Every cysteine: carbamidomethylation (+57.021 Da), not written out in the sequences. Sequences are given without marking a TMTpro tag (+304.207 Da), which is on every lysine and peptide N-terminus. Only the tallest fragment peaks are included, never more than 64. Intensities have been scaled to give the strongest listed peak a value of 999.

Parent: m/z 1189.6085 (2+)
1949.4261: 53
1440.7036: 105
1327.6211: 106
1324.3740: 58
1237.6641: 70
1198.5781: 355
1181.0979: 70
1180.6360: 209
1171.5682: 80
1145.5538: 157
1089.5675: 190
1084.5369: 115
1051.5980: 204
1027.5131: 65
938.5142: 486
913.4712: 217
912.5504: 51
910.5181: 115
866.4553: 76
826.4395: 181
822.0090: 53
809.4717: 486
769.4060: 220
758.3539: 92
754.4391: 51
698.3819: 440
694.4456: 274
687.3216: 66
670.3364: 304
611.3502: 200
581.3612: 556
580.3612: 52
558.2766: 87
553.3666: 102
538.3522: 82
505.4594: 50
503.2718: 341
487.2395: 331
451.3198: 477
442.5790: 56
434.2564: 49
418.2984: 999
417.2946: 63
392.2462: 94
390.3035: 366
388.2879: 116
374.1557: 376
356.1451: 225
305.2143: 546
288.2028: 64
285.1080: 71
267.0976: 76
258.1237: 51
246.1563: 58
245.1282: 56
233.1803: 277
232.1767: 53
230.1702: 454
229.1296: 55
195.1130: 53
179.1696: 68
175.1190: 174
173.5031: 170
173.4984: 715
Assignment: LYLDELEGGGNSGASCK - 0.99
Modified residues: only the fixed ones; Theoretical neutral mass: 2377.2081 Da; Precursor mass error: -2.4 ppm; Matched intensity: 54%; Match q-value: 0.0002; Species: Rattus norvegicus; Neutral mass: 2377.202 Da
Annotation:
1949.4261: 53 n/a
1440.7036: 105 y12
1327.6211: 106 y11
1324.3740: 58 n/a
1237.6641: 70 b8
1198.5781: 355 y10
1181.0979: 70 parent-NH3++
1180.6360: 209 b7
1171.5682: 80 n/a
1145.5538: 157 n/a
1089.5675: 190 n/a
1084.5369: 115 y8
1051.5980: 204 b6
1027.5131: 65 y7
938.5142: 486 b5
913.4712: 217 y6
912.5504: 51 n/a
910.5181: 115 a5
866.4553: 76 n/a
826.4395: 181 y5
822.0090: 53 n/a
809.4717: 486 b4
769.4060: 220 n/a
758.3539: 92 n/a
754.4391: 51 n/a
698.3819: 440 y3
694.4456: 274 b3
687.3216: 66 n/a
670.3364: 304 n/a
611.3502: 200 y2
581.3612: 556 b2
580.3612: 52 n/a
558.2766: 87 n/a
553.3666: 102 a2
538.3522: 82 n/a
505.4594: 50 n/a
503.2718: 341 n/a
487.2395: 331 n/a
451.3198: 477 y1
442.5790: 56 n/a
434.2564: 49 n/a
418.2984: 999 b1
417.2946: 63 n/a
392.2462: 94 n/a
390.3035: 366 a1
388.2879: 116 n/a
374.1557: 376 n/a
356.1451: 225 n/a
305.2143: 546 whole tag
288.2028: 64 n/a
285.1080: 71 n/a
267.0976: 76 n/a
258.1237: 51 n/a
246.1563: 58 n/a
245.1282: 56 n/a
233.1803: 277 n/a
232.1767: 53 n/a
230.1702: 454 n/a
229.1296: 55 n/a
195.1130: 53 n/a
179.1696: 68 n/a
175.1190: 174 n/a
173.5031: 170 n/a
173.4984: 715 n/a

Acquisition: Sampled organism(s): Rattus norvegicus. Sample details: material: whole brain. Digestion was done with trypsin. Instrument: Orbitrap Fusion; fragmentation: HCD.